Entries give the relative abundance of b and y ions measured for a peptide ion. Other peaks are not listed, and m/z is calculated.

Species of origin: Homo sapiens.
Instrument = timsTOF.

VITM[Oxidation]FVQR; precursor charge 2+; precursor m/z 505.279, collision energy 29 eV
303.178 (20) y2
314.207 (17) b3
402.246 (13) y3
461.243 (14) b4
549.314 (62) y4
608.311 (9) b5
696.350 (35) y5
797.397 (100) y6
910.482 (11) y7

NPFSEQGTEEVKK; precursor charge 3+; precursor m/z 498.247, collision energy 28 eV
212.103 (29) b2
275.208 (34) y2
359.171 (50) b3
367.208 (49) y6^2+
374.276 (51) y3
395.719 (51) y7^2+
446.203 (26) b4
459.748 (100) y8^2+
503.319 (52) y4
524.269 (43) y9^2+
567.786 (18) y10^2+
575.246 (34) b5
632.361 (30) y5
641.320 (40) y11^2+
689.846 (47) y12^2+
703.305 (26) b6
733.409 (39) y6
760.326 (32) b7
790.430 (21) y7
861.374 (22) b8
918.489 (44) y8
990.416 (13) b9
1047.532 (28) y9
1134.564 (21) y10

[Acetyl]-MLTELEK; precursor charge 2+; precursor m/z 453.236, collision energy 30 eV
276.155 (64) y2
287.142 (30) b2
389.239 (35) y3
517.233 (45) b4
518.282 (43) y4
619.330 (100) y5
630.317 (68) b5
732.414 (40) y6

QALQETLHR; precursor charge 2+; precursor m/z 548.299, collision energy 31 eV
312.178 (42) y2
313.187 (43) b3
425.262 (74) y3
441.246 (53) b4
526.310 (43) y4
570.288 (53) b5
655.352 (53) y5
671.336 (20) b6
783.411 (36) y6
784.420 (100) b7
896.495 (76) y7
921.479 (20) b8
967.532 (45) y8